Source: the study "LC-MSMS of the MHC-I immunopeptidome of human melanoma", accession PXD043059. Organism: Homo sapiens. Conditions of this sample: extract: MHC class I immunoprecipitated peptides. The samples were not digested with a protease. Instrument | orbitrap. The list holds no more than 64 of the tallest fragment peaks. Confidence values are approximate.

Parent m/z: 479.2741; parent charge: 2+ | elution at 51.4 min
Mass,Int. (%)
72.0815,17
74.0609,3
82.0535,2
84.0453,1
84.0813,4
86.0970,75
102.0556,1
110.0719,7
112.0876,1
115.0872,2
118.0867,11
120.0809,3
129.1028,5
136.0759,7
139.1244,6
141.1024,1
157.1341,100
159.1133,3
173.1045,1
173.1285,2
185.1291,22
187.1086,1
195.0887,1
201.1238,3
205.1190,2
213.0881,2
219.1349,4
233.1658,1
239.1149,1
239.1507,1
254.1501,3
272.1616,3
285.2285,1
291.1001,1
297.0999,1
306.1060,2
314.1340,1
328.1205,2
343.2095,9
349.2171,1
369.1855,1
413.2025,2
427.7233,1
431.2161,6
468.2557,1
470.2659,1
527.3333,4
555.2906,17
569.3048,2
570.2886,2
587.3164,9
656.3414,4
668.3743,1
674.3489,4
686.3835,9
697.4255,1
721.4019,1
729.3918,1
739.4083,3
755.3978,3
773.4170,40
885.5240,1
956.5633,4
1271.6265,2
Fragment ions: 118.0867 = y1 +V, 219.1349 = y2 +T, 431.2161 = y4 +PD, 587.3164 = y5 +R, 686.3835 = y6 +V, 773.4170 = y7 +S, 185.1291 = b2 +AL, 272.1616 = b3 +S, 527.3333 = b5 +VR, 739.4083 = b7 +PD, 201.1238 = y2-H2O, 413.2025 = y4-H2O, 569.3048 = y5-H2O, 570.2886 = y5-NH3, 668.3743 = y6-H2O, 254.1501 = b3-H2O, 721.4019 = b7-H2O, 157.1341 = a2, 470.2659 = prec-H2O(2+), 159.1133 = internal SV-CO, 187.1086 = internal SV, 213.0881 = internal PD, 314.1340 = internal PDT, 343.2095 = internal SVR, 468.2557 = internal VRPD, 72.0815 = imm V, 74.0609 = imm T, 86.0970 = imm L/I, 112.0876 = imm R-NH3
Ranking:
- ALSVRPDTV | very high
Mods: none
Error: +4.7 ppm
Matched intensity: 78%
Backbone bonds with an ion: 6 of 8
Organism: Homo sapiens
Neutral mass: 956.534 Da
Order not shown by the fragments: A1-L2, P6-D7